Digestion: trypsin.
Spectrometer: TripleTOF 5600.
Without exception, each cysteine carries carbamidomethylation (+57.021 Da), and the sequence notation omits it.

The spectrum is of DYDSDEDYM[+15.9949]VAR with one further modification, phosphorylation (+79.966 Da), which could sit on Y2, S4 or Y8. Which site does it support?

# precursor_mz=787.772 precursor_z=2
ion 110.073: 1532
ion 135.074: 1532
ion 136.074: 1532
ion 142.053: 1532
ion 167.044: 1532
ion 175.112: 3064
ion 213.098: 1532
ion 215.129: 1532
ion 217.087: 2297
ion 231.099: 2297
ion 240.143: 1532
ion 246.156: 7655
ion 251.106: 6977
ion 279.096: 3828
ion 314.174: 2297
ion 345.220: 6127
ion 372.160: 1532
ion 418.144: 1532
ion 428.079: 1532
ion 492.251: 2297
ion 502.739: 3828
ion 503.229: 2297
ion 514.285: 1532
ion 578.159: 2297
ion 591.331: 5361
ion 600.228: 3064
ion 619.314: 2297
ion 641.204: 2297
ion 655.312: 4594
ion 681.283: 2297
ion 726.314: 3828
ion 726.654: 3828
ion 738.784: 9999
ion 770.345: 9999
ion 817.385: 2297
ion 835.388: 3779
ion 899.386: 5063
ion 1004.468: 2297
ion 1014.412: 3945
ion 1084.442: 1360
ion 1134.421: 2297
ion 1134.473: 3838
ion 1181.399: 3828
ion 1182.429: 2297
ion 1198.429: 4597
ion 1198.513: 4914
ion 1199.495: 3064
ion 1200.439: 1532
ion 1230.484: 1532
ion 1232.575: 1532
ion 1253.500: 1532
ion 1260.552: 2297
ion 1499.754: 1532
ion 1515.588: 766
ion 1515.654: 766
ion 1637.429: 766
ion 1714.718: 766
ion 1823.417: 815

The modified site is S4, giving DYDS[+79.9663]DEDYM[+15.9949]VAR. Placement on S4 fits b2 at 279.096 and y9 at 1181.399; placement on Y2 does not. The ion evidence from y5 at 655.312, y6 at 770.345 and y7 at 899.386 matches a modified S4 and not a modification on Y8.

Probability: 99%
Explained peaks: Imm-Y 136.074, y2 246.156, a2 251.106, b2 279.096, y3 345.220, y4 492.251, b5-H3PO4 578.159, y5 655.312, y11-H3PO4++ 681.283, parent-H3PO4++ 738.784, y6 770.345, y7-CH4SO 835.388, y7 899.386, y8 1014.412, y9 1181.399